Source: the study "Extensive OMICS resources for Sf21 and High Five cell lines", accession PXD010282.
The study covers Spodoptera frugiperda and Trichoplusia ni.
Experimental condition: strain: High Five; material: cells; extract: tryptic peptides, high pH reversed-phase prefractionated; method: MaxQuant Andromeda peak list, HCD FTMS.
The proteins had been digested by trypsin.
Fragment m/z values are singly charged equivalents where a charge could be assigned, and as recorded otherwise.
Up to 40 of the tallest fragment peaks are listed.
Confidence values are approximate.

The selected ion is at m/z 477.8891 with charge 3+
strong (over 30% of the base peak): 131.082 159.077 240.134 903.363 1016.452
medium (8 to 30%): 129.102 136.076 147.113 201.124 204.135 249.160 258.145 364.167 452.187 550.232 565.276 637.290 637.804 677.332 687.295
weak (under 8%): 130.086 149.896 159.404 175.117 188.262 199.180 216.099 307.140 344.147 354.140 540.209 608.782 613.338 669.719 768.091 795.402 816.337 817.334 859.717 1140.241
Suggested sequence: SAGSLISEHAN(deam)GC(cam)K - 98%
Mods: deamidation on N11 and carbamidomethylation on C13; Matched intensity: 80%; Bonds covered: 11 of 13; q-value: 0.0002; Protein: Inositol-1-monophosphatase (LOC113492218, A0A7E5VAT8); Order taken from the database: S1-A2, A10-N11
Fragment assignments:
- y8, 903.363
- a2, 131.082
- y9, 1016.452
- b2, 159.077
- internal GSL-18, 240.134
- y12(2+), 637.290
- y3, 364.167
- y6, 687.295
- y8(2+), 452.187
- y1, 147.113
- y10(2+), 565.276
- y5, 550.232
- y1-18, 129.102
- internal GSL, 258.145
- internal SL, 201.124
- y6(2+), 344.147
- y7+i, 817.334
- y7, 816.337
- b3, 216.099
- y11(2+), 608.782
- y2, 307.140
- y1-17, 130.086
- internal SEH, 354.140